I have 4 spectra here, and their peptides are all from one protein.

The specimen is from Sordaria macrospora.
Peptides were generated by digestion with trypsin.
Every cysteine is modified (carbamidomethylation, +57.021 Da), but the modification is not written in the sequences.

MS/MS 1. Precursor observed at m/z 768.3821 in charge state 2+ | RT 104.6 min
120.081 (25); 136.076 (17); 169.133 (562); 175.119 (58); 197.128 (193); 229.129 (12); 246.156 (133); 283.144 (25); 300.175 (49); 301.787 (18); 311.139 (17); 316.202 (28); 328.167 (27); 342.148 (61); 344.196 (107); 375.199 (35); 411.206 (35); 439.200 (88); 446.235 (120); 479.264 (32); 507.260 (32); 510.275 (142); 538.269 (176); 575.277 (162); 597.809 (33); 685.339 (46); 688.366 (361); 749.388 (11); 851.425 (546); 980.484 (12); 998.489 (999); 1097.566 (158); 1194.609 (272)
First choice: [Gln->pyro-Glu]-QVMPVFYLEAEAR (very high)
Labelled peaks: y8 at 998.49 | int. PV-CO at 169.13 | y7 at 851.43 | y6 at 688.37 | y10 at 1194.61 | int. PV at 197.13 | b5 at 538.27 | y5 at 575.28 | y9 at 1097.57 | a5 at 510.28 | y2 at 246.16 | y4 at 446.24 | int. PVF at 344.20 | b4 at 439.20 | b3 at 342.15 | y1 at 175.12 | b6 at 685.34 | a4 at 411.21 | y3 at 375.20 | y10++ at 597.81 | int. PVFY at 507.26 | int. VMP at 328.17 | Imm-F at 120.08 | int. FY-CO at 283.14 | int. FY at 311.14 | Imm-Y at 136.08 | y8-H2O at 980.48 | y2-NH3 at 229.13 | int. PVFYLE at 749.39

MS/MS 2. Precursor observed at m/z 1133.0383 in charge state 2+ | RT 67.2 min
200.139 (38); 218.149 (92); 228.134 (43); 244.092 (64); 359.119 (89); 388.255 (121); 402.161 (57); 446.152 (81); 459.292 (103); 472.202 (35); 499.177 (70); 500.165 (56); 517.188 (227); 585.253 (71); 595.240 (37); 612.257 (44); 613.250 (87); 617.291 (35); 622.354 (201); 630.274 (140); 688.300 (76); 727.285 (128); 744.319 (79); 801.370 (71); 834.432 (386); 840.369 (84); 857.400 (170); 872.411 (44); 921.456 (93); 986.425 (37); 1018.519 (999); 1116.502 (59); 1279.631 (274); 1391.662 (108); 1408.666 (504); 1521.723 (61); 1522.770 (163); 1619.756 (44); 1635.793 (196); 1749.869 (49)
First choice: ASNEDINIEFNPSPDYAGIAK (very high)
Labelled peaks: y10 at 1018.52 | y13 at 1408.67 | y8 at 834.43 | y12 at 1279.63 | b5 at 517.19 | y6 at 622.35 | y15 at 1635.79 | b8 at 857.40 | b6 at 630.27 | b7-NH3 at 727.29 | y4 at 388.26 | y5 at 459.29 | y9 at 921.46 | y2 at 218.15 | int. NED at 359.12 | b6-NH3 at 613.25 | b8-NH3 at 840.37 | int. SNED at 446.15 | b7 at 744.32 | b5-H2O at 499.18 | int. NE at 244.09 | b4 at 402.16 | b5-NH3 at 500.17 | b6-H2O at 612.26 | int. IN at 228.13 | y2-H2O at 200.14 | int. NEDI at 472.20 | int. PDYAGI at 617.29

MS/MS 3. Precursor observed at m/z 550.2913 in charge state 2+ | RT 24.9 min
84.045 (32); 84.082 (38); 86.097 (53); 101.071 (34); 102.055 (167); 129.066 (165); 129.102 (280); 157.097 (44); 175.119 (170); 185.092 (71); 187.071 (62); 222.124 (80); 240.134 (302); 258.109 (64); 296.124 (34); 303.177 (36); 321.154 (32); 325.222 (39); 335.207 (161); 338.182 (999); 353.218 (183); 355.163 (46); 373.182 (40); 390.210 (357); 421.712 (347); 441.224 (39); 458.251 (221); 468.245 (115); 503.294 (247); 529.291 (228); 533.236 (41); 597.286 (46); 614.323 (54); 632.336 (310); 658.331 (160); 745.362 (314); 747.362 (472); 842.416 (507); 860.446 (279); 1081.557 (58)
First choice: [Gln->pyro-Glu]-QKLDEISQR (very high)
Labelled peaks: y6 at 747.36 | y3 at 390.21 | y5 at 632.34 | b2 at 240.13 | y7 at 860.45 | y4 at 503.29 | b3 at 353.22 | y1 at 175.12 | Imm-E at 102.06 | b3-H2O at 335.21 | b4 at 468.25 | b2-H2O at 222.12 | y5-H2O at 614.32 | Imm-L/I at 86.10 | b5 at 597.29 | y3-NH3 at 373.18 | a3 at 325.22 | Imm-K-NH3 at 84.08 | y2 at 303.18 | Imm-Q at 101.07 | a1 at 84.05
Looks chimeric with: AGEPSEAPWR, charge 2, m/z 550.26; its peaks: b2 at 129.07 | b3 at 258.11 | b4 at 355.16 | y3 at 458.25 | y4 at 529.29 | y5 at 658.33 | y6 at 745.36 | y7 at 842.42

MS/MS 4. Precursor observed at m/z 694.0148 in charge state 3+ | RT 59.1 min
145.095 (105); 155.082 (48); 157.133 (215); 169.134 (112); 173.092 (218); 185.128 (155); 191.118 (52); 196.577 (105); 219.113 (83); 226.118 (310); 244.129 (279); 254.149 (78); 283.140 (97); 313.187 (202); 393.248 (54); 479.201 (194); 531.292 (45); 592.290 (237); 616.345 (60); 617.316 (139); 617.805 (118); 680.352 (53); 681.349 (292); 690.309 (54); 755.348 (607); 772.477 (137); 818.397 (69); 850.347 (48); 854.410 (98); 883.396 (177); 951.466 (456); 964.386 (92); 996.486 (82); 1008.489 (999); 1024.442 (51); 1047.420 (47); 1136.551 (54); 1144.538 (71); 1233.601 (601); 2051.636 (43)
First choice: ALQFATSQPQGPVYLCGSR (very high)
Labelled peaks: y9 at 1008.49 | y6 at 755.35 | y11 at 1233.60 | y8 at 951.47 | int. QP at 226.12 | y5 at 592.29 | int. AT at 173.09 | a2 at 157.13 | b3 at 313.19 | y4 at 479.20 | b2 at 185.13 | int. AT-CO at 145.10 | y7 at 854.41 | int. PQG at 283.14 | int. FA at 219.11 | y18-NH3++ at 996.49 | int. GPV at 254.15 | y10 at 1136.55 | int. FA-CO at 191.12 | int. GP at 155.08 | b5 at 531.29

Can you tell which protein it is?
Pyruvate decarboxylase (SMACR_04539, A0A8S8ZR47).

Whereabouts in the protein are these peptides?
ALQFATSQPQGPVYLCGSR (179-197), QVMPVFYLEAEAR (335-347), QKLDEISQR (391-399), ASNEDINIEFNPSPDYAGIAK (543-563).

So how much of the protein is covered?
62 out of 608 residues (10%).